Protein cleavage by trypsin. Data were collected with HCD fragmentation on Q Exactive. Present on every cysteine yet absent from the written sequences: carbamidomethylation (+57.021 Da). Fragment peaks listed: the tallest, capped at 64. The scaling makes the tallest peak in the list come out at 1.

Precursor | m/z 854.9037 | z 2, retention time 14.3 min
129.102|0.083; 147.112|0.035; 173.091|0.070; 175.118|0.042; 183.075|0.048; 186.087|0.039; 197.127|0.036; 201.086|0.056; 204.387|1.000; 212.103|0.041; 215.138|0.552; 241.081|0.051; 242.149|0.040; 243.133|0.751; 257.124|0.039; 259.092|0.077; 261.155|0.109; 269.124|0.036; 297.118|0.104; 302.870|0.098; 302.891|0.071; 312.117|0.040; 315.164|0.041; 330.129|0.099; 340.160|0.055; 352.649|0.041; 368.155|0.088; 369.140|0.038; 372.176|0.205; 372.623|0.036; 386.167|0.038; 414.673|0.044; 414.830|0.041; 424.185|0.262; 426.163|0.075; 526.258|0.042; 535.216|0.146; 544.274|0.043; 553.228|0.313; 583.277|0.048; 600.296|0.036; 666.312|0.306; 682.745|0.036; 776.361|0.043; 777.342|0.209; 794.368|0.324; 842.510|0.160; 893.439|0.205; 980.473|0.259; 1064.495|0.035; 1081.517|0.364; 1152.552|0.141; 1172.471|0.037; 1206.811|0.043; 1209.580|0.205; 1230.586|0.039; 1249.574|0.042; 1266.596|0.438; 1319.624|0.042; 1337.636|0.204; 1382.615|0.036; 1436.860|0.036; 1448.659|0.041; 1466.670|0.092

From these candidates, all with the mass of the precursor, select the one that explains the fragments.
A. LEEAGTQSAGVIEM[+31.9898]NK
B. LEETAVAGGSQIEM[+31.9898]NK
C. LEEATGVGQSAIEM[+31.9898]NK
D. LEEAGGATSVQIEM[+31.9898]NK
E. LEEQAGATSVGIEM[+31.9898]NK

The answer is D. Matches among the b and y ions: 14 for A, 12 for B, 12 for C, 17 for D and 12 for E.

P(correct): 90%
Interpreted peaks: 129.10: y1-H2O; 147.11: y1; 173.09: int AT; 183.08: int EA-H2O; 186.09: int AGG; 201.09: int EA; 215.14: a2; 241.08: int EE-H2O; 242.15: int QI; 243.13: b2; 257.12: int AGGA; 259.09: int EE; 261.16: y2; 312.12: int EEA-H2O; 315.16: int SVQ; 330.13: int EEA; 372.18: b3; 424.19: y3; 535.22: y4-H2O; 553.23: y4; 666.31: y5; 776.36: y6-H2O; 777.34: y6-NH3; 794.37: y6; 893.44: y7; 980.47: y8; 1064.50: y9-NH3; 1081.52: y9; 1152.55: y10; 1209.58: y11; 1249.57: y12-NH3; 1266.60: y12; 1319.62: y13-H2O; 1337.64: y13; 1448.66: b14; 1466.67: y14